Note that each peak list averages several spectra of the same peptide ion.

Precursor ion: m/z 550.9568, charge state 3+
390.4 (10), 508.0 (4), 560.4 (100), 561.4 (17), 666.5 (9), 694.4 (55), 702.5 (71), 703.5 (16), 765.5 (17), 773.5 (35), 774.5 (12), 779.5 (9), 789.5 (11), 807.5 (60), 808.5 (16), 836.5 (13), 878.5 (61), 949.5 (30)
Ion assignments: 508.0 [y16+++], 560.4 [y5], 561.4 [y5 isotope], 694.4 [b7], 702.5 [y7], 703.5 [y7 isotope], 773.5 [y8], 774.5 [y8 isotope], 779.5 [a8], 789.5 [b8-H2O], 807.5 [b8], 808.5 [b8 isotope], 878.5 [b9], 949.5 [b10]
Possible sequences:
1. ELHGEGALAAAASAVQR, probability 0.90
Modified residues: none | Theoretical neutral mass: 1649.8485 Da | Cleavages seen: 6 of 16

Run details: Source species: Zea mays. MS/MS fragmentation: HCD. Expect fragment mass errors of up to 0.5 m/z.